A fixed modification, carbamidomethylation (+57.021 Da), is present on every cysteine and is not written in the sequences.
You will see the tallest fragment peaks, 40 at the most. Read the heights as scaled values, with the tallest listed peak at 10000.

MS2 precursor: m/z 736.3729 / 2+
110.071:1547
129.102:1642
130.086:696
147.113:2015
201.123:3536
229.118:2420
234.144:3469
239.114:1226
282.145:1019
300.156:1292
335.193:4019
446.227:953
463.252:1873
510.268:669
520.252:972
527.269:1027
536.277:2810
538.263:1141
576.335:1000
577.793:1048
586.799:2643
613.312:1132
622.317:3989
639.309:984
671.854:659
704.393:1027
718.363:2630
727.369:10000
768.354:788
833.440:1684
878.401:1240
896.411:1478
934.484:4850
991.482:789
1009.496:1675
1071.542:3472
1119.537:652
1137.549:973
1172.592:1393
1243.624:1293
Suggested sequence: EVATHTEQIQTSK [high, 99%]
Mods: none
Precursor mass error: -0.1 ppm
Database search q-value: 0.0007
Neutral mass: 1470.731 Da
Order not fixed by the main ion series: none
Peaks accounted for:
* 147.113 = y_1
* 234.144 = y_2
* 335.193 = y_3
* 463.252 = y_4
* 576.335 = y_5
* 704.393 = y_6
* 833.440 = y_7
* 934.484 = y_8
* 1071.542 = y_9
* 536.277 = y_9²⁺
* 1172.592 = y_10
* 586.799 = y_10²⁺
* 1243.624 = y_11
* 622.317 = y_11²⁺
* 671.854 = y_12²⁺
* 229.118 = b_2
* 300.156 = b_3
* 538.263 = b_5
* 639.309 = b_6
* 768.354 = b_7
* 896.411 = b_8
* 1009.496 = b_9
* 1137.549 = b_10
* 129.102 = y_1-H2O
* 130.086 = y_1-NH3
* 446.227 = y_4-NH3
* 527.269 = y_9-H2O²⁺
* 577.793 = y_10-H2O²⁺
* 613.312 = y_11-H2O²⁺
* 282.145 = b_3-H2O
* 520.252 = b_5-H2O
* 878.401 = b_8-H2O
* 991.482 = b_9-H2O
* 1119.537 = b_10-H2O
* 201.123 = a_2
* 510.268 = a_5
* 727.369 = precursor-H2O²⁺
* 239.114 = internal TH
* 110.071 = immonium H

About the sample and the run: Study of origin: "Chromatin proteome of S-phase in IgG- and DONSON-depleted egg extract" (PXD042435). Species sampled: Xenopus laevis. The sample: material: egg extract replicating chromatin; fraction: band 09. Protease: trypsin. Note that the instrument was Orbitrap Fusion Lumos.